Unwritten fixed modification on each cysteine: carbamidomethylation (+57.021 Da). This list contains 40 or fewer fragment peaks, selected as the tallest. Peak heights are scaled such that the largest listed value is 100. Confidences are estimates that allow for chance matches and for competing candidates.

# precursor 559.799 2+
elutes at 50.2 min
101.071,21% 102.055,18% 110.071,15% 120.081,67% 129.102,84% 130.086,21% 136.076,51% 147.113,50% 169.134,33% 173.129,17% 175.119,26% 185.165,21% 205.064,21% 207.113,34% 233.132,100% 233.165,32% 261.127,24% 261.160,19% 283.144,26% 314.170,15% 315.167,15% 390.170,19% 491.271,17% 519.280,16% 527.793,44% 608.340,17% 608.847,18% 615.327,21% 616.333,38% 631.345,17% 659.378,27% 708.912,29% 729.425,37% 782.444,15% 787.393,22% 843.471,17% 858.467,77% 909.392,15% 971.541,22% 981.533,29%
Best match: M[Oxidation]IEINNLQK
ID confidence: high, 99%
PTMs: oxidation on M1; Calculated monoisotopic mass: 1117.5801 Da; Backbone bonds with an ion: 3 of 8; Precursor neutral mass: 1117.583 Da; Order taken from the database: M1-I2, I4-Q8
Fragment matches: 101.071 imm Q | 102.055 imm E | 129.102 y1-H2O | 130.086 y1-NH3 | 147.113 y1 | 233.132 a2 | 261.127 b2 | 390.170 b3 | 729.425 y6 | 858.467 y7

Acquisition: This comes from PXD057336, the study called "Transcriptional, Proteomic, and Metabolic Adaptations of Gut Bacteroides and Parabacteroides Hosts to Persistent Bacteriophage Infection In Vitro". Cleavage enzyme: trypsin. Acquisition: HCD on Orbitrap Exploris 480.